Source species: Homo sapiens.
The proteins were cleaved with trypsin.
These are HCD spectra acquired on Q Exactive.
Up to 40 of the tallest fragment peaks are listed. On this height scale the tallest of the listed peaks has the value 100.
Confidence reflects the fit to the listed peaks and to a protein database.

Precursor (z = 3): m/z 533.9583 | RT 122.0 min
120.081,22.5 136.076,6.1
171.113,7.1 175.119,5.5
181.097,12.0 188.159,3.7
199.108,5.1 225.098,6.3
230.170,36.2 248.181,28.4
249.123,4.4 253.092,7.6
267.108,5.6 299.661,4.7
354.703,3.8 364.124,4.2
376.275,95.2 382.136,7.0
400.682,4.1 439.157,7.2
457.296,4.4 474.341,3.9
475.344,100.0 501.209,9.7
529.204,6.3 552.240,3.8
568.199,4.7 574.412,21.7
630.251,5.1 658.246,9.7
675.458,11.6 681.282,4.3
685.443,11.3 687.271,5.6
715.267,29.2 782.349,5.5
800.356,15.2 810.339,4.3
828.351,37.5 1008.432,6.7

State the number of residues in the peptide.
Peptide length = 12 residues.

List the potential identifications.
FEDHEGLPTVVK[+229.1629]
Chance of being right: 99%

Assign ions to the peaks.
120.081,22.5 [Imm-F] 136.076,6.1 [unassigned]
171.113,7.1 [GL internal] 175.119,5.5 [unassigned]
181.097,12.0 [PT-H2O internal] 188.159,3.7 [unassigned]
199.108,5.1 [PT internal] 225.098,6.3 [DH-CO internal]
230.170,36.2 [intact tag] 248.181,28.4 [unassigned]
249.123,4.4 [a2] 253.092,7.6 [DH internal]
267.108,5.6 [HE internal] 299.661,4.7 [unassigned]
354.703,3.8 [unassigned] 364.124,4.2 [EDH-H2O internal]
376.275,95.2 [y1] 382.136,7.0 [EDH internal]
400.682,4.1 [unassigned] 439.157,7.2 [DHEG internal]
457.296,4.4 [unassigned] 474.341,3.9 [unassigned]
475.344,100.0 [y2] 501.209,9.7 [a4]
529.204,6.3 [b4] 552.240,3.8 [unassigned]
568.199,4.7 [unassigned] 574.412,21.7 [y3]
630.251,5.1 [a5] 658.246,9.7 [b5]
675.458,11.6 [y4] 681.282,4.3 [unassigned]
685.443,11.3 [unassigned] 687.271,5.6 [a6]
715.267,29.2 [b6] 782.349,5.5 [unassigned]
800.356,15.2 [a7] 810.339,4.3 [b7-H2O]
828.351,37.5 [b7] 1008.432,6.7 [b9-H2O]